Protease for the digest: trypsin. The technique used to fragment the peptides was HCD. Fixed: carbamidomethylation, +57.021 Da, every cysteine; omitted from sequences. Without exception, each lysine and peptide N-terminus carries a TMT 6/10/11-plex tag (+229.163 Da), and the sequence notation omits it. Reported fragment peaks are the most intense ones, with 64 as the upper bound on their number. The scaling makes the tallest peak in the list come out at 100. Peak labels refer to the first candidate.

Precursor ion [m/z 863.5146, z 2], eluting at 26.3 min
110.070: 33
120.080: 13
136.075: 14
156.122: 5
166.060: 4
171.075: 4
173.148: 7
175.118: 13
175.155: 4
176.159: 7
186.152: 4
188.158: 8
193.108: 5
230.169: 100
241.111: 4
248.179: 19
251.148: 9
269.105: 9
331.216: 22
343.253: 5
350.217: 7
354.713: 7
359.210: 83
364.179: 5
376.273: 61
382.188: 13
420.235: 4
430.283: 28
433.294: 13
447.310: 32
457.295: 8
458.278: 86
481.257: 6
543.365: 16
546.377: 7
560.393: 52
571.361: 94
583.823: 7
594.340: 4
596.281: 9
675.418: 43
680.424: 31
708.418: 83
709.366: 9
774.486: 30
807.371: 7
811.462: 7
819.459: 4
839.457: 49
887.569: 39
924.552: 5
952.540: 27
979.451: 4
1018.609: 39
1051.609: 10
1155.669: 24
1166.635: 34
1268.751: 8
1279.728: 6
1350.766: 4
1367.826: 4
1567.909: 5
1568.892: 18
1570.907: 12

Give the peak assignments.
mz,ion
376.27,y1
447.31,y2
560.39,y3
675.42,y4
774.49,y5
887.57,y6
1018.61,y7
1155.67,y8
1268.75,y9
1367.83,y10
359.21,b1
458.28,b2
571.36,b3
708.42,b4
839.46,b5
420.24,b5++
952.54,b6
1051.61,b7
1166.64,b8
583.82,b8++
1279.73,b9
1350.77,b10
331.22,a1
430.28,a2
543.37,a3
680.42,a4
811.46,a5
924.55,a6
241.11,internal HM-CO
251.15,internal LH
269.11,internal HM
350.22,internal VLH
382.19,internal LHM
481.26,internal VLHM
110.07,imm H
230.17,cleaved tag

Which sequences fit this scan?
EVLHMLVDLAK (confidence 99%)